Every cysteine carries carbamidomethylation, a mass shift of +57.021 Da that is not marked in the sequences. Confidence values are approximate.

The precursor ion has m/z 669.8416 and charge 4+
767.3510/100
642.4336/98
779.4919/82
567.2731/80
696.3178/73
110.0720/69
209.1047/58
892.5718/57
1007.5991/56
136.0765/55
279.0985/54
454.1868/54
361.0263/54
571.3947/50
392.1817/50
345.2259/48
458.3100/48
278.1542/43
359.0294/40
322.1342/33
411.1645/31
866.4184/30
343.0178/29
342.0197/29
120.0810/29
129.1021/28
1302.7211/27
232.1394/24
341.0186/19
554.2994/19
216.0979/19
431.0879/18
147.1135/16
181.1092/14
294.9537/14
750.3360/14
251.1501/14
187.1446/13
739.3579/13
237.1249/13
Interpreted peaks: y2 +GR (232.1394) | y3 +L (345.2259) | y4 +I (458.3100) | y5 +L (571.3947) | y6 +A (642.4336) | y7 +H (779.4919) | y8 +I (892.5718) | y9 +D (1007.5991) | y12 +GTH (1302.7211) | b2 +HA (209.1047) | b4 +MN (454.1868) | b5 +L (567.2731) | b6 +E (696.3178) | b7 +A (767.3510) | b8 +V (866.4184) | b3-H2O (322.1342) | b7-NH3 (750.3360) | a2 (181.1092) | a7 (739.3579) | internal-NT (216.0979) | internal-IH (251.1501) | internal-GTHD (411.1645) | imm. H (110.0720) | imm. Y (136.0765)
Possible peptides:
1. HAMNLEAVNTYEGTHDIHALILGR with an M+1 precursor, good
Measured neutral mass: 2675.337 Da (M+1 peak)
Order not shown by the fragments: H1-A2, M3-N4, N9-E12, G13-H15, G23-R24

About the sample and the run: Sample origin: Homo sapiens. Digested with trypsin. The data were collected using HCD fragmentation.